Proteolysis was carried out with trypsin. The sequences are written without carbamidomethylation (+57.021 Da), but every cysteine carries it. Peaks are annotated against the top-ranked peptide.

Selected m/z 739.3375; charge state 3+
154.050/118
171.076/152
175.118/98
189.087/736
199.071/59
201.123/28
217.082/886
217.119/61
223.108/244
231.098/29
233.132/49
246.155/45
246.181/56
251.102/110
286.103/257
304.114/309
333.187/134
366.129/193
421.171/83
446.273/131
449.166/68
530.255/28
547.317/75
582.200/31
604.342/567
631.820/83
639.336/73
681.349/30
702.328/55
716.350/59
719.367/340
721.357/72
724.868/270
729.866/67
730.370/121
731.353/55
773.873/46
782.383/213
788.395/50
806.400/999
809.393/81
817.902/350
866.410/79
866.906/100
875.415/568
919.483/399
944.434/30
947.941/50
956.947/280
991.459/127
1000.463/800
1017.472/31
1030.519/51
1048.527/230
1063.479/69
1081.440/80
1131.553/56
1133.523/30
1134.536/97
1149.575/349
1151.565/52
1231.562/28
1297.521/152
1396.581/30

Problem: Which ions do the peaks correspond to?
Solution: y1 at 175.118; a2 at 189.087; b2-H2O at 199.071; int IS at 201.123; b2 at 217.082; int SY-CO at 223.108; int TE at 231.098; y2 at 246.155; int SY at 251.102; b3-H2O at 286.103; b3 at 304.114; y3 at 333.187; int SYD at 366.129; y4 at 446.273; b4-H2O at 449.166; y5 at 547.317; b5 at 582.200; y6 at 604.342; y12++ at 639.336; y14-NH3++ at 716.350; y7 at 719.367; y14++ at 724.868; y15-NH3++ at 773.873; y15++ at 782.383; y8-H2O at 788.395; y8 at 806.400; y16-NH3++ at 809.393; y16++ at 817.902; y17-H2O++ at 866.410; y17-NH3++ at 866.906; y17++ at 875.415; y9 at 919.483; y18-H2O++ at 947.941; y18++ at 956.947; y19-H2O++ at 991.459; y19++ at 1000.463; y10-H2O at 1030.519; y10 at 1048.527; y11-H2O at 1131.553; y11 at 1149.575; b12 at 1297.521

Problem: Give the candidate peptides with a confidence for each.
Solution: SESYDADGNKTEISDGTLSAR
ID confidence: 99%

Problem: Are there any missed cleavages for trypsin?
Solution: 1 (after K10).

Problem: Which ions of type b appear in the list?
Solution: b2, b3, b5 and b12.

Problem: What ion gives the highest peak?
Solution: m/z 806.400 represents y8, namely the last 8 residues (SDGTLSAR), charge 1+.

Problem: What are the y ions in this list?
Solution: y1, y2, y3, y4, y5, y6, y7, y8, y9, y10, y11, y12, y14, y15, y16, y17, y18 and y19.